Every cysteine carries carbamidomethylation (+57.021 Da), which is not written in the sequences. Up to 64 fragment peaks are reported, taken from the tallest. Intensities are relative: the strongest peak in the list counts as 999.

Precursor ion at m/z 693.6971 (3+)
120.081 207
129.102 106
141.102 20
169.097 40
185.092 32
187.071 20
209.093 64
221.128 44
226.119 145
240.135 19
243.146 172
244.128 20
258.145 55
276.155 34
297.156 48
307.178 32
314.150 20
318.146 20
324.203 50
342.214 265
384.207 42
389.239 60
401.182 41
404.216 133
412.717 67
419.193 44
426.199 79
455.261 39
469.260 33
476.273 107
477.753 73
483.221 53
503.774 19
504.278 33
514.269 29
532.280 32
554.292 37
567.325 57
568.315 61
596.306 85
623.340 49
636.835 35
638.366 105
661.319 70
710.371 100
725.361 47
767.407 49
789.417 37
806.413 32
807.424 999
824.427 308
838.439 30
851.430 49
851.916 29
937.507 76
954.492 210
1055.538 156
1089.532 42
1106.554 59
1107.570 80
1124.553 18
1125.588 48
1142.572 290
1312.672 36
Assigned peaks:
276.155	y2
389.239	y3
476.273	y4
623.340	y5
710.371	y6
807.424	y7
404.216	y7^2
954.492	y8
477.753	y8^2
1055.538	y9
1142.572	y10
1312.672	y12
243.146	b2
342.214	b3
567.325	b6
638.366	b7
767.407	b8
384.207	b8^2
824.427	b9
412.717	b9^2
937.507	b10
469.260	b10^2
1125.588	b12
636.835	b13^2
129.102	y1-H2O
258.145	y2-H2O
789.417	y7-H2O
1124.553	y10-H2O
226.119	b2-NH3
324.203	b3-H2O
806.413	b9-H2O
503.774	b11-H2O^2
1107.570	b12-H2O
554.292	b12-H2O^2
141.102	int. PA-CO
169.097	int. PA
185.092	int. PS
187.071	int. EG
297.156	int. PAGA
419.193	int. PSFS
426.199	int. PAGAE
483.221	int. PAGAEG
532.280	int. PSFSL
661.319	int. PSFSLE
120.081	F immonium
Likeliest peptide: NKVPAGAEGLSTFPSFSLEK
Match confidence: 0.99
Modified residues: none
Chemical formula: C94H147N23O30
Calculated mass: 2078.0684 Da
Mass error: +0.5 ppm
Bond coverage: 15 of 19
Protein: 1-acylglycerol-3-phosphate O-acyltransferase PNPLA3 (PNPLA3, Q9NST1)
Location: 460-479
Measured neutral mass: 2078.069 Da
Residues the ladder does not order: N1-K2, P4-G6, E19-K20

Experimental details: Source organism: Homo sapiens. Precursor fragmentation: HCD.